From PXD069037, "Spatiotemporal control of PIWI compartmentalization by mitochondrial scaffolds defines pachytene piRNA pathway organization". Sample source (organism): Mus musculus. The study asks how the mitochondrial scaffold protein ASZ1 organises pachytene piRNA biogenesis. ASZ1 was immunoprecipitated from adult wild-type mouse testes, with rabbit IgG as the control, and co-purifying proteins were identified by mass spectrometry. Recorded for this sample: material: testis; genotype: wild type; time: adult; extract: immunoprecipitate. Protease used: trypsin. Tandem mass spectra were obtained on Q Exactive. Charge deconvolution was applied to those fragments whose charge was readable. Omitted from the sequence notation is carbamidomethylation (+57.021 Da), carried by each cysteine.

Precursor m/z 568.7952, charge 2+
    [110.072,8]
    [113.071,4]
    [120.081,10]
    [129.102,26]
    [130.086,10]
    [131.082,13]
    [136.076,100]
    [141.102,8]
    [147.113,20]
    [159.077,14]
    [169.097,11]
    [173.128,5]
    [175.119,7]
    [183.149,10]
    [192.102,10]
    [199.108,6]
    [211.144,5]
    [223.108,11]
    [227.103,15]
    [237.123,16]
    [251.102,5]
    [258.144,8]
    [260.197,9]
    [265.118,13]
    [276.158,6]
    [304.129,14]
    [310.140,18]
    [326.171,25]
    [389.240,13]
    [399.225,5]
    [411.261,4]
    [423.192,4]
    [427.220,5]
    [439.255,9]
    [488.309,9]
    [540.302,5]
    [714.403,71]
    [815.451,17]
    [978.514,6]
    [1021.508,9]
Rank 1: ASYTPEVIEK - 99%
Calculated mass: 1135.5761 Da; Protein match: Ciliary microtubule inner protein 4 (Cimip4, Q9D9J2); Position in protein: 211-220; Protein's organism: Mus musculus
Explained peaks: y1-H2O 129.102 | y1-NH3 130.086 | a2 131.082 | Y immonium 136.076 | y1 147.113 | b2 159.077 | internal-TP 199.108 | internal-SY-CO 223.108 | internal-PE 227.103 | internal-YT-CO 237.123 | internal-SY 251.102 | y2-H2O 258.144 | internal-YT 265.118 | y2 276.158 | b3-H2O 304.129 | internal-PEV 326.171 | y3 389.240 | y7-H2O++ 399.225 | b4 423.192 | internal-TPEV 427.220 | internal-PEVI 439.255 | y4 488.309 | y6 714.403 | y7 815.451 | y8 978.514